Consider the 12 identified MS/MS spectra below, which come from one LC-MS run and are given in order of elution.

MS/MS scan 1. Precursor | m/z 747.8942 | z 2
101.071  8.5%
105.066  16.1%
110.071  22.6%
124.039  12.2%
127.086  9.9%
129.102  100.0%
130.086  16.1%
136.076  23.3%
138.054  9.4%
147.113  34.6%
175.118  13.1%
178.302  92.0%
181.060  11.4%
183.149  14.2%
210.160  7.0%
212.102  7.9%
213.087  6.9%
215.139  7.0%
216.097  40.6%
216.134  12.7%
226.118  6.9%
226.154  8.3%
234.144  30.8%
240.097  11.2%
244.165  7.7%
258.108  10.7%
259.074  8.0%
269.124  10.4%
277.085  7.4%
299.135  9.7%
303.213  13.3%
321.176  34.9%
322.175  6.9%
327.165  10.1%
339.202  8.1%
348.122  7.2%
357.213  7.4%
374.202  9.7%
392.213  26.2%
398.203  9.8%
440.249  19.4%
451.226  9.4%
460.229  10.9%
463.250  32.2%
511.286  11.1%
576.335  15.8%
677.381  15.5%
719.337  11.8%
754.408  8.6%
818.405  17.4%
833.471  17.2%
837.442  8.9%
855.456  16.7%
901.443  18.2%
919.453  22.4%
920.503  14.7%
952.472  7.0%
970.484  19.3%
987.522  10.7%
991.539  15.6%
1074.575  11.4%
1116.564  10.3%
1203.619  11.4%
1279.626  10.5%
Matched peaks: y1-H2O+ (129.10) | y1-NH3+ (130.09) | y1+ (147.11) | b2-H2O+ (210.16) | internal ASG (216.10) | y2-H2O+ (216.13) | y2+ (234.14) | y3+ (321.18) | b3-H2O+ (339.20) | internal EM[Oxidation]A (348.12) | b3+ (357.21) | y4-H2O+ (374.20) | y4+ (392.21) | b4-CH4SO+ (440.25) | b9-H2O++ (451.23) | b9++ (460.23) | y5+ (463.25) | b5-CH4SO+ (511.29) | y6+ (576.34) | y7+ (677.38) | b7+ (719.34) | b8-CH4SO+ (754.41) | b8+ (818.41) | y9+ (833.47) | b9-CH4SO+ (855.46) | b9-H2O+ (901.44) | b9+ (919.45) | y10+ (920.50) | y11+ (991.54) | y12-CH4SO+ (1074.58) | y13-CH4SO+ (1203.62)
Proposed peptides:
- KVEM[Oxidation]ASGVTIAASSK [0.99]
Mods: oxidation on M4; Elemental formula: C62H111N17O23S; Mass error: -1.4 ppm; Bond coverage: 12 of 14; Measured neutral mass: 1493.774 Da; Residues whose order the peaks leave open: K1-E3

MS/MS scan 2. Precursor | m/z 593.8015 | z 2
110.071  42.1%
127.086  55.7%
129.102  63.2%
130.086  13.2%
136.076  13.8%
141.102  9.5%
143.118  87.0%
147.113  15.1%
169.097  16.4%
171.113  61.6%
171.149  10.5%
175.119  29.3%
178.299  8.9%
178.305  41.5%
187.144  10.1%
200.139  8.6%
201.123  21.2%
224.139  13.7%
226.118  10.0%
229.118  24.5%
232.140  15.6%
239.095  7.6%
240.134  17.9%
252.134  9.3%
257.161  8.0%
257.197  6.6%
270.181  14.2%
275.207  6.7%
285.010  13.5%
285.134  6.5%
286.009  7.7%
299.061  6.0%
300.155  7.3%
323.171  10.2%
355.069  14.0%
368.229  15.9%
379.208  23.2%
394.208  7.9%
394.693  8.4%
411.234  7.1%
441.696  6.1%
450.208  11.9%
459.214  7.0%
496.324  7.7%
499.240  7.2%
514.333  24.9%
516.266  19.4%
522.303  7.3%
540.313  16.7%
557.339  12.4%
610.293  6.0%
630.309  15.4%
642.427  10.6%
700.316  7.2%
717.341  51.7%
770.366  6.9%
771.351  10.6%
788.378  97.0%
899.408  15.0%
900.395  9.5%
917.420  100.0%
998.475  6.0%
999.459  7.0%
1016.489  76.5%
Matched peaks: immonium H (110.07) | a2+ (143.12) | b2+ (171.11) | y1+ (175.12) | internal VE-CO (201.12) | internal VE (229.12) | y2+ (232.14) | b3+ (270.18) | internal HF (285.13) | internal VEA (300.16) | y3+ (379.21) | y7++ (394.69) | y8-H2O++ (450.21) | y8++ (459.21) | y4-NH3+ (499.24) | y4+ (516.27) | y5+ (630.31) | y6-NH3+ (700.32) | y6+ (717.34) | y7-H2O+ (770.37) | y7-NH3+ (771.35) | y7+ (788.38) | y8-H2O+ (899.41) | y8-NH3+ (900.40) | y8+ (917.42) | y9-H2O+ (998.48) | y9-NH3+ (999.46) | y9+ (1016.49)
Proposed peptides:
- AVVEASNHFGR [0.99]
Mods: none; Elemental formula: C51H79N17O16; Mass error: -0.5 ppm; Bond coverage: 9 of 10; Measured neutral mass: 1185.588 Da; Residues whose order the peaks leave open: A1-V2

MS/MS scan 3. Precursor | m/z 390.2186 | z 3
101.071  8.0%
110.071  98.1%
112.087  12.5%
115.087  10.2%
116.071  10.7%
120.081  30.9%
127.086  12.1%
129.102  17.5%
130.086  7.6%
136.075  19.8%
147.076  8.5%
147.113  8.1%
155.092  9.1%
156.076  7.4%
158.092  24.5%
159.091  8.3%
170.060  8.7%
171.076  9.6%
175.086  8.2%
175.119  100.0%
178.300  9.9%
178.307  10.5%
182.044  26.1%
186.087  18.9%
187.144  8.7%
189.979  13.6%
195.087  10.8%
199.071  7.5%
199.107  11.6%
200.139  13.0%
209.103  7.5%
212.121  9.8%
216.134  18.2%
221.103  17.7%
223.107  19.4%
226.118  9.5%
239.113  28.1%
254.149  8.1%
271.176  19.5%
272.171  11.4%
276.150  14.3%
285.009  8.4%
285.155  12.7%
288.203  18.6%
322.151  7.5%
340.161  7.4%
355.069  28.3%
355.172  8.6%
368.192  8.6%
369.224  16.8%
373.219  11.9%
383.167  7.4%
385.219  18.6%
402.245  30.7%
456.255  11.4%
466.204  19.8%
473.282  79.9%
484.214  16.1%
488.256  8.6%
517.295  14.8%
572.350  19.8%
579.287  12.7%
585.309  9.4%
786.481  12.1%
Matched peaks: immonium H (110.07) | immonium R-NH3 (112.09) | y1-NH3+ (158.09) | y1+ (175.12) | internal AN (186.09) | internal TH-H2O (221.10) | internal TH (239.11) | y2-NH3+ (271.18) | internal VAN (285.16) | y2+ (288.20) | internal THT-H2O (322.15) | internal THT (340.16) | a4+ (355.17) | b4+ (383.17) | y3-NH3+ (385.22) | y3+ (402.25) | y4-NH3+ (456.26) | b5-H2O+ (466.20) | y4+ (473.28) | b5+ (484.21) | y5+ (572.35) | b6-H2O+ (579.29) | y7+ (786.48)
Proposed peptides:
- GSTHTLVANLR [0.99]
Mods: none; Elemental formula: C49H85N17O16; Mass error: -1.8 ppm; Bond coverage: 7 of 10; Measured neutral mass: 1167.634 Da; Residues whose order the peaks leave open: G1-H4

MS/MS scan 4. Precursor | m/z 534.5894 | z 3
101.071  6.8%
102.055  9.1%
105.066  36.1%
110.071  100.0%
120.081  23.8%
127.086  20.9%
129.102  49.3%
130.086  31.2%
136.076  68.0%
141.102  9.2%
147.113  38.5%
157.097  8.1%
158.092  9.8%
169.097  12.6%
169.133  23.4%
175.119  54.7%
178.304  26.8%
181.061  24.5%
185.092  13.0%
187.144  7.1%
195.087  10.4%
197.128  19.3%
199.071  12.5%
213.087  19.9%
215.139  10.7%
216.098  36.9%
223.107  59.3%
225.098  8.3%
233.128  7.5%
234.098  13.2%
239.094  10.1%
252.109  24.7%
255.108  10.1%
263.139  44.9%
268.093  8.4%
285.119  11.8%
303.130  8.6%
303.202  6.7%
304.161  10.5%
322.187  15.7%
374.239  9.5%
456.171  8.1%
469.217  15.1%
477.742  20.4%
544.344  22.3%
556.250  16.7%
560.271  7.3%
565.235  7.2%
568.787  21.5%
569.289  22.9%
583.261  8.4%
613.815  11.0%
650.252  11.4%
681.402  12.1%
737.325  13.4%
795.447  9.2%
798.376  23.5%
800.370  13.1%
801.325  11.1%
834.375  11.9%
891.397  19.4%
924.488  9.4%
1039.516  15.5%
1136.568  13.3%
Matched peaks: immonium Q (101.07) | immonium E (102.06) | immonium H (110.07) | y1-H2O+ (129.10) | y1-NH3+ (130.09) | immonium Y (136.08) | y1+ (147.11) | b2-NH3+ (199.07) | b2+ (216.10) | b3-H2O+ (285.12) | b3+ (303.13) | y3+ (303.20) | y4+ (374.24) | internal PDEN (456.17) | y6+ (544.34) | y11-NH3++ (560.27) | y11++ (568.79) | y11++ isotope (569.29) | internal PDENHG (650.25) | y7+ (681.40) | y8+ (795.45) | y9+ (924.49) | y10+ (1039.52) | y11+ (1136.57)
Proposed peptides:
- SQSYPDENHGLAGVK [0.99]
Mods: none; Elemental formula: C68H104N20O25; Mass error: -1.1 ppm; Bond coverage: 11 of 14; Measured neutral mass: 1600.746 Da; Residues whose order the peaks leave open: S1-Q2, G10-L11, G13-V14

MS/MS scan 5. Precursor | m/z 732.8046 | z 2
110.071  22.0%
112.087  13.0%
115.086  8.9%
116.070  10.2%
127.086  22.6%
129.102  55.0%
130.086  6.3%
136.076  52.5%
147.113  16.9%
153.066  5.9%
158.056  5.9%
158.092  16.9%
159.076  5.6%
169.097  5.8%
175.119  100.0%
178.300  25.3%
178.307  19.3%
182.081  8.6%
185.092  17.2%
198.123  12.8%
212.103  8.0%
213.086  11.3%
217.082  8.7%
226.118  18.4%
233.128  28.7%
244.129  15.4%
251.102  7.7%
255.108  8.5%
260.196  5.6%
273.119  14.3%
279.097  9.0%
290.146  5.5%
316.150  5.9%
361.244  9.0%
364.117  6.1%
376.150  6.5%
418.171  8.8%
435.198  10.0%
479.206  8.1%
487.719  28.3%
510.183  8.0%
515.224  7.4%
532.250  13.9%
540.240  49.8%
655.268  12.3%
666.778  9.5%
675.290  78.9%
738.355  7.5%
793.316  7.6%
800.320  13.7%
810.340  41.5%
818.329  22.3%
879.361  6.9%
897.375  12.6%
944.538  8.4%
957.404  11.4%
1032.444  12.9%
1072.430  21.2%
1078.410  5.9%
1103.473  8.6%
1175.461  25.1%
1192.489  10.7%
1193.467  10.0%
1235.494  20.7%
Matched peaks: immonium R-NH3 (112.09) | immonium Y (136.08) | y1-NH3+ (158.09) | y1+ (175.12) | a2+ (185.09) | b2+ (213.09) | internal SY (251.10) | y2-NH3+ (273.12) | internal YD (279.10) | y2+ (290.15) | b3+ (376.15) | y3-H2O+ (435.20) | y7-NH3++ (479.21) | y7++ (487.72) | internal PYDR (532.25) | y4+ (540.24) | y5+ (655.27) | y10-NH3++ (666.78) | y10++ (675.29) | b6-NH3+ (793.32) | y6-H2O+ (800.32) | b6+ (810.34) | y6+ (818.33) | y7-NH3+ (957.40) | y8-NH3+ (1072.43) | b9+ (1175.46) | y9-NH3+ (1235.49)
Proposed peptides:
- DPYDRYDSYDR [0.99]
Mods: none; Elemental formula: C63H85N17O24; Mass error: -0.5 ppm; Bond coverage: 9 of 10; Measured neutral mass: 1463.595 Da; Residues whose order the peaks leave open: S8-Y9

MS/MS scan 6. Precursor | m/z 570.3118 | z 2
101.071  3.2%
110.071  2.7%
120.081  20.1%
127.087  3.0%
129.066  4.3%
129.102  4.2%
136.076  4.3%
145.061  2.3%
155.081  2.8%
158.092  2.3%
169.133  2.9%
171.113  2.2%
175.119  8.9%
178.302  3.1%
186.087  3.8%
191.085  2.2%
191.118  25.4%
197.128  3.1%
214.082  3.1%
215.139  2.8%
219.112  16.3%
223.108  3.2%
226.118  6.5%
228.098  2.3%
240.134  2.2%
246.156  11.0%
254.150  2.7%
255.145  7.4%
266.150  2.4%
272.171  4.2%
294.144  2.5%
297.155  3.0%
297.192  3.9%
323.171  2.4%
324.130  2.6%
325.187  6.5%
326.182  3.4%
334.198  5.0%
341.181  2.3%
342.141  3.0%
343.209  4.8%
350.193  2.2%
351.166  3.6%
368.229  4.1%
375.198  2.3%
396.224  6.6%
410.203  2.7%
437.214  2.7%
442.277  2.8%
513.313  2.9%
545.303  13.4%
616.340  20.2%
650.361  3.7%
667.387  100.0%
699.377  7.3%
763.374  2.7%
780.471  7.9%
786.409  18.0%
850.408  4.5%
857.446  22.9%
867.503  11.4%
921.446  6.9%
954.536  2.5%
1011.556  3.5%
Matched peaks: a2+ (101.07) | internal PG-CO (127.09) | b2+ (129.07) | internal GS (145.06) | internal PG (155.08) | a3+ (158.09) | internal AV (171.11) | y1+ (175.12) | b3+ (186.09) | internal PGA (226.12) | y2-NH3+ (255.15) | y2+ (272.17) | internal PGAV (325.19) | y3-NH3+ (326.18) | y7++ (334.20) | b5-H2O+ (342.14) | y3+ (343.21) | internal PGAVA (396.22) | y4+ (442.28) | y5+ (513.31) | y7-NH3+ (650.36) | y7+ (667.39) | y8+ (780.47) | y9+ (867.50) | y10+ (954.54) | y11+ (1011.56)
Proposed peptides:
- GAGSSLPGAVAPR [0.99]
Mods: none; Elemental formula: C48H82N16O16; Mass error: -0.4 ppm; Bond coverage: 10 of 12; Measured neutral mass: 1138.609 Da; Residues whose order the peaks leave open: G1-A2, P7-G8

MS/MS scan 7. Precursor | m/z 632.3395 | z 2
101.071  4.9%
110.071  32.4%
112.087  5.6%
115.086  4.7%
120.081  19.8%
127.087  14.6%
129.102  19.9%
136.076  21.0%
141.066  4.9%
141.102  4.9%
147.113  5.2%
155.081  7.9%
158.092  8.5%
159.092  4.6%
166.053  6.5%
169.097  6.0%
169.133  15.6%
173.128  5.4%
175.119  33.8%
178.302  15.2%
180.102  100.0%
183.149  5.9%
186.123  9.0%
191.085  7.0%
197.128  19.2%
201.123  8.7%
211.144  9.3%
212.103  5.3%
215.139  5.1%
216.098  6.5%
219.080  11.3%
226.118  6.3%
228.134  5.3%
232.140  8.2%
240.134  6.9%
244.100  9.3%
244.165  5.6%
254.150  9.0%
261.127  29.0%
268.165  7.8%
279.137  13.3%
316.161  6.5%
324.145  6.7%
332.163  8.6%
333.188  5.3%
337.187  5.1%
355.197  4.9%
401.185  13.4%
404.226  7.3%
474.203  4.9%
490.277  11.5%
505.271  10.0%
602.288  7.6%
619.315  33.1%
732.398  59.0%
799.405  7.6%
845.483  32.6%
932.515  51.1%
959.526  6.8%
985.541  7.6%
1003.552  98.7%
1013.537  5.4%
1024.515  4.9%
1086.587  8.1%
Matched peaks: immonium R-NH3 (112.09) | y1-NH3+ (158.09) | internal SI-CO (173.13) | y1+ (175.12) | internal M[Oxidation]A-CO (191.09) | b2-CH4SO+ (197.13) | internal SI (201.12) | internal NT (216.10) | internal M[Oxidation]A (219.08) | internal IN (228.13) | y2+ (232.14) | b2+ (261.13) | b3-CH4SO+ (268.17) | y3-NH3+ (316.16) | b3+ (332.16) | y3+ (333.19) | b4-CH4SO+ (355.20) | b4-H2O+ (401.19) | y4+ (404.23) | y5+ (505.27) | y6-NH3+ (602.29) | y6+ (619.32) | y7+ (732.40) | y8+ (845.48) | y9+ (932.52) | y10-H2O+ (985.54) | y10+ (1003.55) | y11-CH4SO+ (1086.59)
Proposed peptides:
- LM[Oxidation]ASIINTATGR [0.99]
Mods: oxidation on M2; Elemental formula: C52H94N16O18S; Mass error: -0.7 ppm; Bond coverage: 10 of 11; Measured neutral mass: 1262.664 Da; Residues whose order the peaks leave open: L1-M2

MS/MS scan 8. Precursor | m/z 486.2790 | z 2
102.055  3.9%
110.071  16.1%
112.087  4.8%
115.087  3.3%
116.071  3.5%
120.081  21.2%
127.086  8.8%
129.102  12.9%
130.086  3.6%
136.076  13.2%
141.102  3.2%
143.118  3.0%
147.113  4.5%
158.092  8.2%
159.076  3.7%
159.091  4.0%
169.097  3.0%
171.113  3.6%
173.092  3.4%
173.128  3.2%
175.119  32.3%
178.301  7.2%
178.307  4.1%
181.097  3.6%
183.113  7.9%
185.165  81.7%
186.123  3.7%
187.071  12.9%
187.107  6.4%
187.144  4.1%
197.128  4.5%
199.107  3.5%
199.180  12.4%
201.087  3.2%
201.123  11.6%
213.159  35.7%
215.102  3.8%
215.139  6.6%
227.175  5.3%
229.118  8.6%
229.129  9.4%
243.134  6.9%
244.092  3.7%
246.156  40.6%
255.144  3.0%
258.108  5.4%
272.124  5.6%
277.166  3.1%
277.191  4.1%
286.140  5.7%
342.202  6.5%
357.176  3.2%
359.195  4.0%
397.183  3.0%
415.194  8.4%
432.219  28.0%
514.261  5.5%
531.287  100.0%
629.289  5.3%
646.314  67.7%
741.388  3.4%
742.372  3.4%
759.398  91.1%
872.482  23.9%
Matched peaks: immonium E (102.06) | immonium R-NH3 (112.09) | y1-NH3+ (158.09) | internal GE-CO (159.08) | internal EA-CO (173.09) | y1+ (175.12) | a2+ (185.17) | internal GE (187.07) | internal DV-CO (187.11) | internal LL-CO (199.18) | internal EA (201.09) | internal LD-CO (201.12) | b2+ (213.16) | internal DV (215.10) | internal LL (227.18) | internal LD (229.12) | y2-NH3+ (229.13) | y2+ (246.16) | internal GEA (258.11) | internal DVG (272.12) | internal VGE (286.14) | internal LLD (342.20) | internal VGEA (357.18) | y4-NH3+ (415.19) | y4+ (432.22) | y5-NH3+ (514.26) | y5+ (531.29) | y6-NH3+ (629.29) | y6+ (646.31) | y7-H2O+ (741.39) | y7-NH3+ (742.37) | y7+ (759.40) | y8+ (872.48)
Proposed peptides:
- VLLDVGEAR [0.99]
Mods: none; Elemental formula: C42H74N12O14; Mass error: -1.3 ppm; Bond coverage: 7 of 8; Measured neutral mass: 970.543 Da; Residues whose order the peaks leave open: G6-E7

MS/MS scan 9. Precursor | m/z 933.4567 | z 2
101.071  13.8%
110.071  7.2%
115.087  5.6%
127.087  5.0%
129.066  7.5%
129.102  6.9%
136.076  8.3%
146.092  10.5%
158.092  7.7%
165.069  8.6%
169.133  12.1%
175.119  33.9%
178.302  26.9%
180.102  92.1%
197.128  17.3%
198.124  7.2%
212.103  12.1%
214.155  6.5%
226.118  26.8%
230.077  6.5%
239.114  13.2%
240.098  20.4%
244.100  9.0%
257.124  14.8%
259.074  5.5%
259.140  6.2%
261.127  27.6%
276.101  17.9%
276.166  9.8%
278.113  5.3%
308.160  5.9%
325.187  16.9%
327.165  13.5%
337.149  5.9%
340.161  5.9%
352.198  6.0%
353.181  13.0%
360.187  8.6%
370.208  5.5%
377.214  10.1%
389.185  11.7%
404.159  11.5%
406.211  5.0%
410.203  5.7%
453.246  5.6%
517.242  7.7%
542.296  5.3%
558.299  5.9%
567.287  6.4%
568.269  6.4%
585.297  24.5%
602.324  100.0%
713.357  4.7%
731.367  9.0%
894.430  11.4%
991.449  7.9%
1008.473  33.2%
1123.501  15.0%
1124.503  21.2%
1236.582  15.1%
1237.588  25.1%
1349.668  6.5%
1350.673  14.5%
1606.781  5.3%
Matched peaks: immonium Q (101.07) | immonium Y (136.08) | y1-NH3+ (158.09) | y1+ (175.12) | b2-CH4SO+ (197.13) | y2-NH3+ (259.14) | b2+ (261.13) | y2+ (276.17) | b3-CH4SO+ (325.19) | internal PQT (327.17) | y3-NH3+ (360.19) | internal QQL (370.21) | y3+ (377.21) | b3+ (389.19) | internal M[Oxidation]QQ (404.16) | b4-CH4SO+ (453.25) | b4+ (517.24) | y5-NH3+ (585.30) | y5+ (602.32) | y6-H2O+ (713.36) | y6+ (731.37) | y7+ (894.43) | y8-NH3+ (991.45) | y8+ (1008.47) | y9+ (1123.50) | y10+ (1236.58) | y11+ (1349.67)
Proposed peptides:
- LM[Oxidation]QQLLDNYEPQTTR [0.99]
Mods: oxidation on M2; Elemental formula: C79H128N22O28S; Mass error: -0.0 ppm; Bond coverage: 12 of 14; Measured neutral mass: 1864.899 Da; Residues whose order the peaks leave open: L1-M2, P11-Q12

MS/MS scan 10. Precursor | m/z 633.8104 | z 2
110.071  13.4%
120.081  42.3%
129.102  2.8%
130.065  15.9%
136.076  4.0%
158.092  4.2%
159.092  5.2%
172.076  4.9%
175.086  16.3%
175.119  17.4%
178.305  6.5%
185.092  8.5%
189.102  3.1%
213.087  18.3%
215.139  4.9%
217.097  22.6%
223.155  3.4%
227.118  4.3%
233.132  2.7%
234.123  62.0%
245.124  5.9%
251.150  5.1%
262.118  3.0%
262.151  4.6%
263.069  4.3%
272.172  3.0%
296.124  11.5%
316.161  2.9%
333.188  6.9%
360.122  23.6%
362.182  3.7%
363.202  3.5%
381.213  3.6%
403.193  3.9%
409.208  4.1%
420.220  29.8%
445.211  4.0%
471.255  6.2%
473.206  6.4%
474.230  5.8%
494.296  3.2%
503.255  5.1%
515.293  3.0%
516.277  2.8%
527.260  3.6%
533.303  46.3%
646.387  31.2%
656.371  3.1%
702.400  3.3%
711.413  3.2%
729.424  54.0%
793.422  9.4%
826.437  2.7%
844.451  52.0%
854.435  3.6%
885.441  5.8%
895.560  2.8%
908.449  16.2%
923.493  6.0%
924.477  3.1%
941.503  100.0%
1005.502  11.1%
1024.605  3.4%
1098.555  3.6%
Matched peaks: immonium F (120.08) | y1-NH3+ (158.09) | y1+ (175.12) | a2+ (234.12) | y2-NH3+ (245.12) | b2+ (262.12) | y2+ (262.15) | y3-NH3+ (316.16) | y3+ (333.19) | internal PDM[Oxidation] (360.12) | y4-NH3+ (403.19) | y4+ (420.22) | y9-CH4SO++ (471.26) | internal PDM[Oxidation]I (473.21) | y9++ (503.26) | y5-H2O+ (515.29) | y5-NH3+ (516.28) | y5+ (533.30) | y6+ (646.39) | y7-CH4SO+ (729.42) | y7+ (793.42) | y8-CH4SO+ (844.45) | y8+ (908.45) | y9-CH4SO+ (941.50) | y9+ (1005.50)
Proposed peptides:
- NFPDM[Oxidation]ILSASR [0.99]
Mods: oxidation on M5; Elemental formula: C54H87N15O18S; Mass error: -0.9 ppm; Bond coverage: 9 of 10; Measured neutral mass: 1265.606 Da; Residues whose order the peaks leave open: N1-F2

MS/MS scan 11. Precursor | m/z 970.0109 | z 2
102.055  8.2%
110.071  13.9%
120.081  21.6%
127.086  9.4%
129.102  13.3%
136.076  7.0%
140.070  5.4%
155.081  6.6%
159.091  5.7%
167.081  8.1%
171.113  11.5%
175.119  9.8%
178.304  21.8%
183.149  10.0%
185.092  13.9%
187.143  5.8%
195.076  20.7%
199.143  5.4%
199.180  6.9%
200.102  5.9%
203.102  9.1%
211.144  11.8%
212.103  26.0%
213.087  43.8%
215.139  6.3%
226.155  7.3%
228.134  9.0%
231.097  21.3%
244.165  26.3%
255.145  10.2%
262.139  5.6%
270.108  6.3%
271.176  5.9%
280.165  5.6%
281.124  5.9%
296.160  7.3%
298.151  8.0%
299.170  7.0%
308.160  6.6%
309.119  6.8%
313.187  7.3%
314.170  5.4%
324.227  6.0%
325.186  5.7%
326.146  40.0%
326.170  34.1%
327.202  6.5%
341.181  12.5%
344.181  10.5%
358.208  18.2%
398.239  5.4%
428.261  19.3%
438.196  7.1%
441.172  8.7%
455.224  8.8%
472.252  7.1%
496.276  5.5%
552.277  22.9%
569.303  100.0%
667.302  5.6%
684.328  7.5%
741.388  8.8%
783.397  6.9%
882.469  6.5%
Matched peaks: a1+ (102.06) | y1-H2O+ (129.10) | internal LG (171.11) | internal TL-CO (187.14) | internal VV (199.14) | internal AAG (200.10) | a2+ (203.10) | internal PN (212.10) | b2-H2O+ (213.09) | internal TL (215.14) | y2-H2O+ (226.16) | internal GAV (228.13) | b2+ (231.10) | y2+ (244.17) | internal AGAV (299.17) | internal VVD (314.17) | internal PNN (326.15) | b3-H2O+ (326.17) | internal GAVV (327.20) | y3-NH3+ (341.18) | b3+ (344.18) | y3+ (358.21) | internal DPNN (441.17) | y4-NH3+ (455.22) | y4+ (472.25) | b5-H2O+ (496.28) | y5-NH3+ (552.28) | y5+ (569.30) | y6-NH3+ (667.30) | y6+ (684.33) | y7+ (783.40) | y8+ (882.47)
Proposed peptides:
- ETLLGSSAAGAVVVDPNNPK [0.90]
Mods: none; Elemental formula: C83H139N23O30; Mass error: +0.7 ppm; Bond coverage: 9 of 19; Measured neutral mass: 1938.007 Da; Residues whose order the peaks leave open: E1-T2, L4-V12, P19-K20

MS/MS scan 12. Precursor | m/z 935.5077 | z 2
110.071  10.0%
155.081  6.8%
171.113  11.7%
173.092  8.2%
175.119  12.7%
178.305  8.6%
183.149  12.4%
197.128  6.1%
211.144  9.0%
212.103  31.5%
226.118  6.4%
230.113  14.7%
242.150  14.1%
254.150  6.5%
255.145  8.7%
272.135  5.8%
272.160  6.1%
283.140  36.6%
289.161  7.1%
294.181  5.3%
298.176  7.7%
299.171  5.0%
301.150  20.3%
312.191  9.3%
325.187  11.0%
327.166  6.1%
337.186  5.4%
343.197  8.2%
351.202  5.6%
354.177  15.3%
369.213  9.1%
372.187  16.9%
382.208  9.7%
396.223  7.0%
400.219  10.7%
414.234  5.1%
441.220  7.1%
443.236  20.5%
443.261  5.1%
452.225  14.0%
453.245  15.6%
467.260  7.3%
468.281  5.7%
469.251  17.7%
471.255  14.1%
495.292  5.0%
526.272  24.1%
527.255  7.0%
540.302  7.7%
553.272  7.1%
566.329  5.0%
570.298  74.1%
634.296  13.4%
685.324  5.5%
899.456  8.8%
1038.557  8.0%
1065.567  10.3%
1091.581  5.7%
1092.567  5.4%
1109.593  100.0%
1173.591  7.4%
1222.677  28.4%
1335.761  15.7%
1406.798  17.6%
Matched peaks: y1+ (175.12) | b3-H2O+ (212.10) | b3+ (230.11) | internal AVA (242.15) | internal TAV-H2O (254.15) | y2-NH3+ (272.14) | internal TAV (272.16) | b4-H2O+ (283.14) | y2+ (289.16) | internal PIT-H2O (294.18) | b4+ (301.15) | internal PIT (312.19) | internal ATAV (343.20) | b5-H2O+ (382.21) | b5+ (400.22) | a6+ (443.26) | b6-H2O+ (453.25) | y4-CH4SO+ (469.25) | b6+ (471.26) | internal PITLD (540.30) | b7-H2O+ (566.33) | y5-CH4SO+ (570.30) | y5+ (634.30) | y6-CH4SO+ (685.32) | y8-CH4SO+ (899.46) | y10-CH4SO+ (1109.59) | y10+ (1173.59) | y11-CH4SO+ (1222.68) | y12-CH4SO+ (1335.76) | y13-CH4SO+ (1406.80)
Proposed peptides:
- GATAVAILPITLDTPM[Oxidation]NR [0.90]
Mods: oxidation on M16; Elemental formula: C81H140N22O26S; Mass error: -1.1 ppm; Bond coverage: 8 of 17; Measured neutral mass: 1869.001 Da; Residues whose order the peaks leave open: G1-T3, P9-D13, T14-M16

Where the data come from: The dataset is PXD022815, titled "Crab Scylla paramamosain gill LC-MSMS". The sample originates from Scylla paramamosain. Enzyme used for proteolysis: trypsin. Instrument: Orbitrap Fusion Lumos, HCD.